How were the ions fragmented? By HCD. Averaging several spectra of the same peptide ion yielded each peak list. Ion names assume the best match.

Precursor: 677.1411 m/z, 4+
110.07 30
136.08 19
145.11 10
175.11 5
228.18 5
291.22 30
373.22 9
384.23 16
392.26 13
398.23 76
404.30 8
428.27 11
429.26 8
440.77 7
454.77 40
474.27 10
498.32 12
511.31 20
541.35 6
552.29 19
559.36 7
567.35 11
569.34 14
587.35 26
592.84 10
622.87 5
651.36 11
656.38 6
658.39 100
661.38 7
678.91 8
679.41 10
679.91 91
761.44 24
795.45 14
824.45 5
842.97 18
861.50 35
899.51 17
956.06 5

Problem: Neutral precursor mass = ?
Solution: 2704.535 Da, found by subtracting 1.00728 from the m/z and multiplying the difference by 4.

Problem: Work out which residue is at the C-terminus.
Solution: Lysine (K).

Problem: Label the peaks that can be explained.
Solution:
291.22: y1+
392.26: y2+
552.29: y3+
651.36: y4+
861.50: y6+
567.35: y7++
679.91: y9++
761.44: y10++
842.97: y11++
899.51: y12++
956.06: y13++
373.22: b2+
474.27: b3+
587.35: b4+
658.39: b5+
795.45: b6+
398.23: b6++
454.77: b7++
511.31: b8++
592.84: b9++
622.87: y8-NH3++
569.34: b4-H2O+
559.36: a4+
498.32: int(PQK[iTRAQ4plex])
661.38: int(YPQK[iTRAQ4plex])
110.07: Imm-H
136.08: Imm-Y
145.11: whole tag

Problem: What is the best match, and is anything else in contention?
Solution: [iTRAQ4plex]-LDTLAHLLYYPQK[iTRAQ4plex]PLVC[Carbamidomethyl]TK[iTRAQ4plex]
Assignment confidence: confident, 99%

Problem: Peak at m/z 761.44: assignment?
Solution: The peak at m/z 761.44 is the ion y10++, which here means the last 10 residues (YPQKPLVCTK), charge 2+.

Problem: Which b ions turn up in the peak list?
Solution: b2, b3, b4, b5, b6, b7, b8 and b9.

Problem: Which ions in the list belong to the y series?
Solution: y1, y2, y3, y4, y6, y7, y9, y10, y11, y12 and y13.